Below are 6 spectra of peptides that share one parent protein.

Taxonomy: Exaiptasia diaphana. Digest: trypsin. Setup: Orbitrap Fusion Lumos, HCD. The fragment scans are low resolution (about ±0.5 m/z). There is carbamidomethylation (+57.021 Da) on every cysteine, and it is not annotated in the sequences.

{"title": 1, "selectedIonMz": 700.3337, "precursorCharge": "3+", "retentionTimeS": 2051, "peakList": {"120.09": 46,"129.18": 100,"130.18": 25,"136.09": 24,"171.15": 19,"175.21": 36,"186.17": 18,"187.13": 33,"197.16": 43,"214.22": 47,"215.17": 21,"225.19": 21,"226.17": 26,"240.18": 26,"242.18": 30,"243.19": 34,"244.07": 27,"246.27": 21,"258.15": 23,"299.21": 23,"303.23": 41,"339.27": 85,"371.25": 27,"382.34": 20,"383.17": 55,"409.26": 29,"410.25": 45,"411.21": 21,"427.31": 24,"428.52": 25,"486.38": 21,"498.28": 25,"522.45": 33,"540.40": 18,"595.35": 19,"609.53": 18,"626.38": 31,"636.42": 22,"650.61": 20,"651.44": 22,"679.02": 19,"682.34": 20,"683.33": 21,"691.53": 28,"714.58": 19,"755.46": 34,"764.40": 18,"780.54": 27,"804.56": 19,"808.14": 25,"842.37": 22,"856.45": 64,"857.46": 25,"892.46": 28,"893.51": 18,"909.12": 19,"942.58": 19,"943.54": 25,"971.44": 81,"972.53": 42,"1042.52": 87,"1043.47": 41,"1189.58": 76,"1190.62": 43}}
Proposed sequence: QLNALNQQFADTEQDHAR (99%)
Fragment matches: imm. F at 120.09, y1 at 175.21, a2 at 214.22, b2-NH3 at 225.19, b2 at 242.18, y2 at 246.27, y3 at 383.17, b4-H2O at 409.26, b4-NH3 at 410.25, b4 at 427.31, y8^2 at 486.38, y4 at 498.28, b5 at 540.40, y10^2 at 595.35, y5 at 626.38, b6-H2O at 636.42, y6 at 755.46, b7-H2O at 764.40, y13^2 at 780.54, y7 at 856.45, y7+i at 857.46, b8-H2O at 892.46, y8 at 971.44, y8+i at 972.53, y9 at 1042.52, y9+i at 1043.47, y10 at 1189.58, y10+i at 1190.62

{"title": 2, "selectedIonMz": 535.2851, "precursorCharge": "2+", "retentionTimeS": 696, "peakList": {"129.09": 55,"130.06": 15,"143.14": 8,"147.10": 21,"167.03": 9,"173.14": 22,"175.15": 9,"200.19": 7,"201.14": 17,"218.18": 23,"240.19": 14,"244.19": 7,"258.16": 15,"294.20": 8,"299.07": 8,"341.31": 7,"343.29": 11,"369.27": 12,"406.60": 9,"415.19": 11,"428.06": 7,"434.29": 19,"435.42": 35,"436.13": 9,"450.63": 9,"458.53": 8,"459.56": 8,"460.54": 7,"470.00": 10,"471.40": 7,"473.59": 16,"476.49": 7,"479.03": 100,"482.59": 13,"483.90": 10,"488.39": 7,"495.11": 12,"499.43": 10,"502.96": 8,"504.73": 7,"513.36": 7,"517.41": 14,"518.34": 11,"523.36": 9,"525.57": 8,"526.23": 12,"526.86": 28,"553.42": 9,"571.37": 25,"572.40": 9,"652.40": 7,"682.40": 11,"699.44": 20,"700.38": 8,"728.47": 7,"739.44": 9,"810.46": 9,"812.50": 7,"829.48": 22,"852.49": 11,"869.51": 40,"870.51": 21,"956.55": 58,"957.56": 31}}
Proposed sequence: ISGLQHSEAK (99%)
Fragment matches: y1-H2O at 129.09, y1 at 147.10, a2 at 173.14, y2-H2O at 200.19, b2 at 201.14, y2 at 218.18, b3-H2O at 240.19, b3 at 258.16, y6-H2O^2 at 341.31, a4 at 343.29, y4 at 434.29, y8^2 at 435.42, a5 at 471.40, y9^2 at 479.03, b5 at 499.43, precursor-H2O^2 at 526.23, y5 at 571.37, y5+i at 572.40, y6-NH3 at 682.40, y6 at 699.44, y6+i at 700.38, y7 at 812.50, b8 at 852.49, y8 at 869.51, y8+i at 870.51, y9 at 956.55, y9+i at 957.56

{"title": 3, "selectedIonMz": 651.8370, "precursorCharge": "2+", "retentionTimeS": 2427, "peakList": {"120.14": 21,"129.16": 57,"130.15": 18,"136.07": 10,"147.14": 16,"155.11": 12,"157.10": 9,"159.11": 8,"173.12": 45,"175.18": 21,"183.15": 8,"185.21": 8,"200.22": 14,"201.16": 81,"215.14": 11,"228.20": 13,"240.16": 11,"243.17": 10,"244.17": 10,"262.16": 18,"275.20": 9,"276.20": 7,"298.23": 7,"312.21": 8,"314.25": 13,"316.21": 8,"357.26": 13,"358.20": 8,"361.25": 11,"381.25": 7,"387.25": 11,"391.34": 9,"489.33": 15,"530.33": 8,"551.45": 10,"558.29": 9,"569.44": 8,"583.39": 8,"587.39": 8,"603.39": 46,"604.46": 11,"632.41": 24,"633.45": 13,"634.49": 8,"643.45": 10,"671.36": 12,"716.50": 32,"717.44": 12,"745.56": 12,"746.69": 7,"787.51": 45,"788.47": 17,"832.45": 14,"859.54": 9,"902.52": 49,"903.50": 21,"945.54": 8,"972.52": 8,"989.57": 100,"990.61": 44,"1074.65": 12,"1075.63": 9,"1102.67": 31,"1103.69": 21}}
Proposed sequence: AELSDALNQVSR (99%)
Fragment matches: y1-H2O at 157.10, a2 at 173.12, y1 at 175.18, b2-H2O at 183.15, b2 at 201.16, y2 at 262.16, b3 at 314.25, y3 at 361.25, y4 at 489.33, b6 at 587.39, y5 at 603.39, y5+i at 604.46, y6 at 716.50, y6+i at 717.44, y7 at 787.51, y7+i at 788.47, y8 at 902.52, y8+i at 903.50, y9-NH3 at 972.52, y9 at 989.57, y9+i at 990.61, y10 at 1102.67, y10+i at 1103.69

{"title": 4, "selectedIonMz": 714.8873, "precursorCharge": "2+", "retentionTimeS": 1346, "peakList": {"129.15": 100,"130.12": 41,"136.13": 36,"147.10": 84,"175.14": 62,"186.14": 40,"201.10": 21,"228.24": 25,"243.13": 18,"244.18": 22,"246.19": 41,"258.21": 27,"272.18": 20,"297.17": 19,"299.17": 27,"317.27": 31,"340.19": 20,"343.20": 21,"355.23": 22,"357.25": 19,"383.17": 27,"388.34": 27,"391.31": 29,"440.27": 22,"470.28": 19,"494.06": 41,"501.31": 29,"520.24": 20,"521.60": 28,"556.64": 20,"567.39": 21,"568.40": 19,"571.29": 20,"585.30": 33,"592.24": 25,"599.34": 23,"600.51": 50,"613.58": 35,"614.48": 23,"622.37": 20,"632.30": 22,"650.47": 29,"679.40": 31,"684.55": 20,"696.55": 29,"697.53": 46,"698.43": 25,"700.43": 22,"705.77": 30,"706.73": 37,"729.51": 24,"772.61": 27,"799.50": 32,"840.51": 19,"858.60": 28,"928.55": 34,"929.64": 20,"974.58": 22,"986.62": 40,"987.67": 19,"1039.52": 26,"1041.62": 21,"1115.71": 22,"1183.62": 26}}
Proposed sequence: ANQEKEEVLAAVK (99%)
Fragment matches: y1-H2O at 129.15, y1 at 147.10, b2 at 186.14, y2-H2O at 228.24, y2 at 246.19, b3-NH3 at 297.17, y3-H2O at 299.17, y3 at 317.27, y4 at 388.34, y9^2 at 494.06, y5 at 501.31, b5 at 571.29, y6 at 600.51, y11^2 at 622.37, y12^2 at 679.40, b6 at 700.43, precursor-H2O^2 at 705.77, precursor-NH3^2 at 706.73, y7 at 729.51, y8-H2O at 840.51, y8 at 858.60, b8 at 928.55, b8+i at 929.64, y9 at 986.62, y9+i at 987.67, b9 at 1041.62, y10 at 1115.71, b11 at 1183.62

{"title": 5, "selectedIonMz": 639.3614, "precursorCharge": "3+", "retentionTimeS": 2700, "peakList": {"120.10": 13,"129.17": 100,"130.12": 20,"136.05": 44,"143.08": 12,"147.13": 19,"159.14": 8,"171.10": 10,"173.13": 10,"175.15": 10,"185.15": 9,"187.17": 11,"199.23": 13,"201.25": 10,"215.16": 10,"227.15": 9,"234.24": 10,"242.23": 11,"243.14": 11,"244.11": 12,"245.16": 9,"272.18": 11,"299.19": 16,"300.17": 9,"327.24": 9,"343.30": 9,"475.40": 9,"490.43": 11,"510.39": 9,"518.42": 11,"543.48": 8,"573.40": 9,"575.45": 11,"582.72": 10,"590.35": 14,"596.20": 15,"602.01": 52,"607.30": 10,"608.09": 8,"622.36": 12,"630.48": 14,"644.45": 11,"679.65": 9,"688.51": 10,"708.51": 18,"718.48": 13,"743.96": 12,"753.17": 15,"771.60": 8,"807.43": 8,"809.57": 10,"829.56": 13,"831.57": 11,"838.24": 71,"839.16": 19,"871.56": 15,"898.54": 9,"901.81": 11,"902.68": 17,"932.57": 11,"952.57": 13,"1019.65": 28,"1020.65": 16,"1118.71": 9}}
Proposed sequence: IKGLEEQVSTLKDQLSK (99%)
Fragment matches: y1-H2O at 129.17, y1 at 147.13, y2 at 234.24, b2 at 242.23, b3 at 299.19, y4 at 475.40, y9^2 at 510.39, b10^2 at 543.48, y5 at 590.35, y16^3 at 602.01, y12^2 at 688.51, y6 at 718.48, y13^2 at 753.17, y14^2 at 809.57, y7 at 831.57, y15^2 at 838.24, y8 at 932.57, y9 at 1019.65, y9+i at 1020.65, y10 at 1118.71

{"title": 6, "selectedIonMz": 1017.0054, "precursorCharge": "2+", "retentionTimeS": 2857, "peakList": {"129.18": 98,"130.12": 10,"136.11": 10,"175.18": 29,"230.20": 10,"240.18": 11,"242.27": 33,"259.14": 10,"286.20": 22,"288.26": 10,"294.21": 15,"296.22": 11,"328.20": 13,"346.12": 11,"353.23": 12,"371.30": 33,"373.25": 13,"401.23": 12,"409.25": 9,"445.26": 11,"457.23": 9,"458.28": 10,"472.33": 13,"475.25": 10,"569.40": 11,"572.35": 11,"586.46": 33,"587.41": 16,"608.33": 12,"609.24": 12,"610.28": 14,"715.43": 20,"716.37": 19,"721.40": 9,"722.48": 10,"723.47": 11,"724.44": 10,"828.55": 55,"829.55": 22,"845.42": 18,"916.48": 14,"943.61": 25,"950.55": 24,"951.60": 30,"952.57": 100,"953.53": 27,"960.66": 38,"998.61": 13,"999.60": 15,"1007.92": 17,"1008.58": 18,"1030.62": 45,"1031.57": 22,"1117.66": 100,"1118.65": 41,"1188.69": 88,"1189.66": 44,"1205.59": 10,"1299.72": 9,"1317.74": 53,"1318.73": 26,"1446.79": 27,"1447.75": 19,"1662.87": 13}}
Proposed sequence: LKESEEEASSDLENALIR (99%)
Fragment matches: y1 at 175.18, b2 at 242.27, y2 at 288.26, b3-H2O at 353.23, b3 at 371.30, y3 at 401.23, b4 at 458.28, y4 at 472.33, b5-H2O or y5-NH3 at 569.40, y5 at 586.46, b5 at 587.41, y6 at 715.43, b6 at 716.37, y7 at 828.55, y7+i at 829.55, b7 at 845.42, b8 at 916.48, y8 at 943.61, y17-H2O^2 at 951.60, y17^2 at 960.66, precursor-H2O^2 at 1007.92, y9 at 1030.62, y9+i at 1031.57, y10 at 1117.66, y10+i at 1118.65, y11 at 1188.69, y11+i at 1189.66, b11 at 1205.59, y12-H2O at 1299.72, y12 at 1317.74, y13 at 1446.79, b13 at 1447.75, y15 at 1662.87

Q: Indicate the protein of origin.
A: Rootletin-like coiled-coil domain-containing protein (A0A913X998).